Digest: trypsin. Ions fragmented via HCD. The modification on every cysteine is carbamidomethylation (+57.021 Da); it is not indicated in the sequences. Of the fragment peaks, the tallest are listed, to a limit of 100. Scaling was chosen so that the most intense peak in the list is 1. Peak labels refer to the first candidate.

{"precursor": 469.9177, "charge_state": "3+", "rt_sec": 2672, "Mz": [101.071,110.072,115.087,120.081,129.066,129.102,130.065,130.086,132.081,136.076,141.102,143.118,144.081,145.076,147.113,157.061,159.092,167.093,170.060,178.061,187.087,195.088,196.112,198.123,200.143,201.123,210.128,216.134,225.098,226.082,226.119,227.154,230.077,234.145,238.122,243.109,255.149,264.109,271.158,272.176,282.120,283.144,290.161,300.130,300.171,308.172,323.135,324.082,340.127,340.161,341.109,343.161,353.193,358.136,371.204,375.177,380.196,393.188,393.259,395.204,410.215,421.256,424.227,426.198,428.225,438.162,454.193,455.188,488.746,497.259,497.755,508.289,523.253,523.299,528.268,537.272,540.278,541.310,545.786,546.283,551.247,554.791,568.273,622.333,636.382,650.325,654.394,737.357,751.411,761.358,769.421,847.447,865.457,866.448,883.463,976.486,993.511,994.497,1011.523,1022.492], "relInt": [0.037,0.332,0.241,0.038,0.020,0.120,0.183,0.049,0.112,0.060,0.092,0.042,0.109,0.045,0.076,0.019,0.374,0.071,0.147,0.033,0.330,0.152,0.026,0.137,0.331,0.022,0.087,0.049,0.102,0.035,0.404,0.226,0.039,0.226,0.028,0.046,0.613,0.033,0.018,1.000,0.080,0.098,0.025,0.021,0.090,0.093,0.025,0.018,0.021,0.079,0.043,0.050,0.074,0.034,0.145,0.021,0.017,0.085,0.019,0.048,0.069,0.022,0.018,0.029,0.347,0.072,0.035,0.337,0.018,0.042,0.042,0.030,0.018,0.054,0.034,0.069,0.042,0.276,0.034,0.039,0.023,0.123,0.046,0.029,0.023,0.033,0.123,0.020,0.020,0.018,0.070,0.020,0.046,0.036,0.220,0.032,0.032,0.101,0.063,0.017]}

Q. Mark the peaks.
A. 147.113: y1 | 234.145: y2 | 371.204: y3 | 428.225: y4 | 541.310: y5 | 271.158: y5^2+ | 654.394: y6 | 769.421: y7 | 883.463: y8 | 1011.523: y9 | 554.791: y10^2+ | 300.171: b2 | 129.102: y1-H2O | 130.086: y1-NH3 | 216.134: y2-H2O | 353.193: y3-H2O | 410.215: y4-H2O | 523.299: y5-H2O | 636.382: y6-H2O | 751.411: y7-H2O | 865.457: y8-H2O | 993.511: y9-H2O | 994.497: y9-NH3 | 497.259: y9-H2O^2+ | 497.755: y9-NH3^2+ | 545.786: y10-H2O^2+ | 546.283: y10-NH3^2+ | 272.176: a2 | 167.093: int GH-CO | 195.088: int GH | 198.123: int PQ-CO | 225.098: int HS | 226.119: int PQ | 230.077: int ND | 243.109: int QN | 264.109: int GHS-H2O | 282.120: int GHS | 308.172: int LGH | 340.161: int PQN | 343.161: int NDL | 358.136: int QND | 395.204: int LGHS | 421.256: int LLGH | 455.188: int PQND | 568.273: int PQNDL | 101.071: immonium Q | 110.072: immonium H | 159.092: immonium W

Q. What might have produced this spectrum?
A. WIPQNDLLGHSK
How sure: 99%